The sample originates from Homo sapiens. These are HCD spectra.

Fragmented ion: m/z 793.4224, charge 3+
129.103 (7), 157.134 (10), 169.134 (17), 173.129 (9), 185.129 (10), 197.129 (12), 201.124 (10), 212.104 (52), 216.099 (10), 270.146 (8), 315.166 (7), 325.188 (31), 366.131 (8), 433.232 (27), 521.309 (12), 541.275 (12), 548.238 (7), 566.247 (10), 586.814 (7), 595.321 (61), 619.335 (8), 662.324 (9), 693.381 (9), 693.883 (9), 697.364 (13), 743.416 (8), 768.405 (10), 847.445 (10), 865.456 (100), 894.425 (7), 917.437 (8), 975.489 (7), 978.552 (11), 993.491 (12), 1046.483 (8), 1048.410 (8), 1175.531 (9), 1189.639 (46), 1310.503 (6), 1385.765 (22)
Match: LSSYDLSQVPVPNLPAGVHEAGK
Probability: 0.90
Other candidates: none
Mods: none
Theoretical neutral mass: 2377.2278 Da
Protein match: Aryl hydrocarbon receptor nuclear translocator 2 (ARNT2, Q9HBZ2)
Taxon: Homo sapiens
Measured neutral mass: 2377.245 Da
Peak labels:
129.103 7 y1-H2O
157.134 10 ?
169.134 17 VP-CO internal
173.129 9 a2
185.129 10 ?
197.129 12 VP internal
201.124 10 b2
212.104 52 PN internal
216.099 10 SQ internal
270.146 8 b3-H2O
315.166 7 SQV internal
325.188 31 QVP internal
366.131 8 SYD internal
433.232 27 y9++
521.309 12 PVPNL internal
541.275 12 y5
548.238 7 b5-H2O
566.247 10 b5
586.814 7 y12-NH3++
595.321 61 y12++
619.335 8 ?
662.324 9 ?
693.381 9 y14++
693.883 9 y14++ isotope
697.364 13 y7
743.416 8 ?
768.405 10 y8
847.445 10 y9-H2O
865.456 100 y9
894.425 7 b8
917.437 8 ?
975.489 7 b9-H2O
978.552 11 ?
993.491 12 b9
1046.483 8 ?
1048.410 8 ?
1175.531 9 ?
1189.639 46 y12
1310.503 6 ?
1385.765 22 y14